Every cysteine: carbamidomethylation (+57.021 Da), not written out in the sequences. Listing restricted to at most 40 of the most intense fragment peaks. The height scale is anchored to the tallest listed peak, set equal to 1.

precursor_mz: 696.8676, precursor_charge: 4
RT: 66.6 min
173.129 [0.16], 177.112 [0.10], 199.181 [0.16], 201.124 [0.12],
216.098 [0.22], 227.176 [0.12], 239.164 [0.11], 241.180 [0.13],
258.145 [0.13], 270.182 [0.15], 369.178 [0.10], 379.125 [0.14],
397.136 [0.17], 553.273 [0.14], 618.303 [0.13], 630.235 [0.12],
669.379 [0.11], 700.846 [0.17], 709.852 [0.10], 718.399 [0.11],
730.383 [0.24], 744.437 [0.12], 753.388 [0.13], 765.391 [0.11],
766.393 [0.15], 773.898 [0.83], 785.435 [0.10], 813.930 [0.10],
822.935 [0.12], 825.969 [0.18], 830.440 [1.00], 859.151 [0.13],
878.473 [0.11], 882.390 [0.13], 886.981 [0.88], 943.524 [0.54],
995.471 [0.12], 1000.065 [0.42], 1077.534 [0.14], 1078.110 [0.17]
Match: [-17.0265]-QDSTNTGVLLLLSSIHFQCRRLDK
Confidence: high, 90%
Modifications: cyclisation to pyroglutamate on the N-terminus | Formula: C120H198N36O38S | Source protein: UDP-N-acetylglucosamine--peptide N-acetylglucosaminyltransferase 110 kDa subunit (sxc, Q7KJA9) | Species: Drosophila melanogaster | Precursor neutral mass: 2783.441 Da
Fragment assignments: 173.129 -> internal LS-CO, 199.181 -> internal LL-CO, 201.124 -> internal LS, 216.098 -> internal TN, 227.176 -> internal LL, 258.145 -> internal TGV, 270.182 -> internal GVL, 397.136 -> b4-H2O, 630.235 -> b6, 730.383 -> y11++, 765.391 -> y12-NH3++, 773.898 -> y12++, 822.935 -> b16-H2O++, 830.440 -> y13++, 878.473 -> y14-NH3++, 882.390 -> b9-NH3, 886.981 -> y14++, 943.524 -> y15++, 995.471 -> b10-NH3, 1000.065 -> y16++, 1078.110 -> y18++

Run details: The sample was prepared from Drosophila melanogaster. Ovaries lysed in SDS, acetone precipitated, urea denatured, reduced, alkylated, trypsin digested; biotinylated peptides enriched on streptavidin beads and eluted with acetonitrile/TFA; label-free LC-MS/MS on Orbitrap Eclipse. Sample details: material: ovary; genotype: transgenic Zucchini-TurboID; treatment: bait: Zucchini-TurboID; extract: streptavidin-enriched biotinylated peptides. Cleavage enzyme: trypsin. Note that the data were acquired on Orbitrap Eclipse with HCD fragmentation.